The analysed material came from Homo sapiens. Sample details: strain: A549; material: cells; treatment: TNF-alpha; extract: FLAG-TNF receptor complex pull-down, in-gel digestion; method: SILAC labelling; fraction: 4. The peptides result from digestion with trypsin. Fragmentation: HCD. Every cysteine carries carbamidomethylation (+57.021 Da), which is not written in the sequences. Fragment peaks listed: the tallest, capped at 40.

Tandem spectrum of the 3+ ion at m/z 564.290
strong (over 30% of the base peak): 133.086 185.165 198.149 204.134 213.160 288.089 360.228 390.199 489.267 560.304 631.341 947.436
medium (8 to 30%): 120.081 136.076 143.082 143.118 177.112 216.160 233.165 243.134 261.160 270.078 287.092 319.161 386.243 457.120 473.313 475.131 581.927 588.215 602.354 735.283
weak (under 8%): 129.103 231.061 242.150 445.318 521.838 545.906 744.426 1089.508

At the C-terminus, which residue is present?
Lysine (K)

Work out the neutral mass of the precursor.
In daltons, 1689.848, from (m/z − 1.00728) × 3.

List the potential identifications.
VIFLEDDDIAAVADGK - high

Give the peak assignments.
120.08 = immonium F, 129.10 = y1-H2O, 143.08 = int AA, 185.17 = a2, 204.13 = y2, 213.16 = b2, 231.06 = int DD, 233.17 = int IF-CO, 242.15 = int AAV, 243.13 = int LE, 261.16 = int IF, 319.16 = y3, 360.23 = b3, 390.20 = y4, 445.32 = a4, 473.31 = b4, 475.13 = int EDDD, 489.27 = y5, 560.30 = y6, 602.35 = b5, 631.34 = y7, 744.43 = y8, 947.44 = b8, 1089.51 = y11

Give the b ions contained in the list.
b2, b3, b4, b5 and b8.

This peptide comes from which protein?
Glutamine--fructose-6-phosphate aminotransferase [isomerizing] 2 (GFPT2, O94808), residues 274 to 289.

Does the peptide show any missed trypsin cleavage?
None.